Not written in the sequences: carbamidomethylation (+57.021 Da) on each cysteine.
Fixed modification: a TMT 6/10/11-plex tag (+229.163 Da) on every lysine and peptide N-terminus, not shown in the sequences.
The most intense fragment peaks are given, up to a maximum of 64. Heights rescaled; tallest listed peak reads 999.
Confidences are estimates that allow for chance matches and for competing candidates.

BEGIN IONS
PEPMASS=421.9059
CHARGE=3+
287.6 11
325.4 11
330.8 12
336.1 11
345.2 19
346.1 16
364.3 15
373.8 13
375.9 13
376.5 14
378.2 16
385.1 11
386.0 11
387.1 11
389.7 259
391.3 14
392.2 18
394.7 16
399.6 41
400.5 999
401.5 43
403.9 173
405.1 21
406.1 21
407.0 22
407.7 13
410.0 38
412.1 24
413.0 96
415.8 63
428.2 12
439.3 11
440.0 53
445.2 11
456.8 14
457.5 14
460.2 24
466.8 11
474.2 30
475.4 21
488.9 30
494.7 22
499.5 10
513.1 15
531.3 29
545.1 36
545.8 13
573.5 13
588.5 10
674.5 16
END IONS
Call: no peptide assigned
Precursor neutral mass: 1262.696 Da

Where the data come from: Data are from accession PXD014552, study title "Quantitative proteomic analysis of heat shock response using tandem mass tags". Sample: Saccharomyces cerevisiae. Recorded for this sample: run type: fraction series; method: TMT 2-plex, multinotch SPS-MS3, Orbitrap Fusion; fraction: fraction 11. Fragment tolerance: 0.5 m/z.